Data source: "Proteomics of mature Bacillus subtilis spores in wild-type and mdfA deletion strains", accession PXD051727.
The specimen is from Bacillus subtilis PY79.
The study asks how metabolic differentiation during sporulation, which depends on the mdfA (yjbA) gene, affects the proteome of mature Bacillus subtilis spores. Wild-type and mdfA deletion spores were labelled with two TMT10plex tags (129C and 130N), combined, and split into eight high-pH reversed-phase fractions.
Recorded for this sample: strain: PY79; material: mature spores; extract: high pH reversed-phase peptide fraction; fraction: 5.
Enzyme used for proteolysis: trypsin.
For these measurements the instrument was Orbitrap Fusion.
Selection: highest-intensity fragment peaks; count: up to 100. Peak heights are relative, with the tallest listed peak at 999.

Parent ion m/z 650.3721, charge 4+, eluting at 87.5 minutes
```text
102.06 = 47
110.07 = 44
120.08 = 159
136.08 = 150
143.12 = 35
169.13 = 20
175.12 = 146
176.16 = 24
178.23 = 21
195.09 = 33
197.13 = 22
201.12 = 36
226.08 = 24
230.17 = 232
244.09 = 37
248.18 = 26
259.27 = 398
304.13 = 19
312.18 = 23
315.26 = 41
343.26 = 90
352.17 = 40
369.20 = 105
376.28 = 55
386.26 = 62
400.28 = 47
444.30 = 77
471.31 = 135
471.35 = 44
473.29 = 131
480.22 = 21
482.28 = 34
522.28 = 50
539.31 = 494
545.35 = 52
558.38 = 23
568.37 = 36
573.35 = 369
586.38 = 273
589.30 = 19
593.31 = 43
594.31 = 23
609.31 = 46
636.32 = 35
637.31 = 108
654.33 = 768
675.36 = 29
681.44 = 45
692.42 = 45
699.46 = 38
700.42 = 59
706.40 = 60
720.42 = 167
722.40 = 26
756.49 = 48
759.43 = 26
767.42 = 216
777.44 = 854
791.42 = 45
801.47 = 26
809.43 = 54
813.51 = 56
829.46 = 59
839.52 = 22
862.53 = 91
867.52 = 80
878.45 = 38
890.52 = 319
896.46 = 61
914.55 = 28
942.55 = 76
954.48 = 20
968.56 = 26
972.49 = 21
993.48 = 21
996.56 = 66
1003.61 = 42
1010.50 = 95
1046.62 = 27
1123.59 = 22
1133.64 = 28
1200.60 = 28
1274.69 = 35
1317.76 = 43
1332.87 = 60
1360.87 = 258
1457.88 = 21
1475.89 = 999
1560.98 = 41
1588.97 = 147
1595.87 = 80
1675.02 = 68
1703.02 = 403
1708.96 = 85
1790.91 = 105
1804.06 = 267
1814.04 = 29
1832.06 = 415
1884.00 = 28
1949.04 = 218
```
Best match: (+229.16)-LTEFGIIK(+229.16)DLNEIDGIGHR [near certain, 99%]
Precursor mass error: +0.4 ppm; Intensity explained: 77%; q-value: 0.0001; Source protein: Acetate kinase (ackA, P37877); Residues: 71-89; Protein's organism: Bacillus subtilis; Neutral mass: 2597.459 Da; Residues whose order the peaks leave open: none
Ions assigned:
1475.89 → b9
777.44 → b5
654.33 → y6
539.31 → y5
1832.06 → b12
1703.02 → b11
573.35 → b3
890.52 → b6
586.38 → IK(+229.16)D internal
1804.06 → a12
1360.87 → b8
230.17 → intact tag
767.42 → y7
720.42 → b4
120.08 → imm F
1588.97 → b10
175.12 → y1
473.29 → K(+229.16)D internal
637.31 → y6-NH3
369.20 → y3
1010.50 → y9
862.53 → a6
343.26 → b1
1708.96 → y13
1595.87 → y12
444.30 → b2
1675.02 → a11
896.46 → y8
1332.87 → a8
700.42 → K(+229.16)DLN internal
545.35 → a3
522.28 → y5-NH3
102.06 → imm E
692.42 → a4
471.35 → IK(+229.16) internal
110.07 → imm H
1003.61 → b7
1560.98 → a10
315.26 → a1
352.17 → y3-NH3
699.46 → IIK(+229.16)D internal
878.45 → y8-H2O
244.09 → NE internal
636.32 → y6-H2O
482.28 → y4
195.09 → GH internal
1814.04 → b12-H2O
759.43 → b5-H2O
226.08 → NE-H2O internal
312.18 → y2
1123.59 → y10
1457.88 → b9-H2O
993.48 → y9-NH3